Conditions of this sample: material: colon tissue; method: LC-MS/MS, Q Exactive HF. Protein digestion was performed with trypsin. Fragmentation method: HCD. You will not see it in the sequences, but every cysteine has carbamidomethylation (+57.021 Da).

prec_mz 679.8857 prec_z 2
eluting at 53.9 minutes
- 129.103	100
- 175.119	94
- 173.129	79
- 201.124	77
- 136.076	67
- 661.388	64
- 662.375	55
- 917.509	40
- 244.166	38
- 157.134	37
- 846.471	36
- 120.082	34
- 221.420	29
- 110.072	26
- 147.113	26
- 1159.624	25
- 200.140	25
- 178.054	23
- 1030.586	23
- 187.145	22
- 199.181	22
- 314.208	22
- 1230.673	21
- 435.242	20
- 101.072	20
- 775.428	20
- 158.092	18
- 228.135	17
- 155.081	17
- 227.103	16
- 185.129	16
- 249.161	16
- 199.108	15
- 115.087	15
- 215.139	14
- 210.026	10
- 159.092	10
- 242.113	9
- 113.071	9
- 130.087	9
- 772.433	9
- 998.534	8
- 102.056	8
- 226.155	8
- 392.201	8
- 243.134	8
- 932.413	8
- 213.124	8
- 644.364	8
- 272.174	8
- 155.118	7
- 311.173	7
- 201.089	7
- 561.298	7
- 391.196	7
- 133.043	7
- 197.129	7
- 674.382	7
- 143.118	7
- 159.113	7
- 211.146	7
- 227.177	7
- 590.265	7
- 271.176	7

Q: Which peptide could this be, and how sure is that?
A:
  KAELAATLGLSER (0.99)

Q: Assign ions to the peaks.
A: 175.12 (y1) | 391.20 (y3) | 561.30 (y5) | 674.38 (y6) | 775.43 (y7) | 846.47 (y8) | 917.51 (y9) | 1030.59 (y10) | 1159.62 (y11) | 1230.67 (y12) | 200.14 (b2) | 158.09 (y1-NH3) | 311.17 (b3-H2O) | 102.06 (imm(E))

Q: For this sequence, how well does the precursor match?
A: The expected m/z is 679.8855, making the error +0.2 ppm.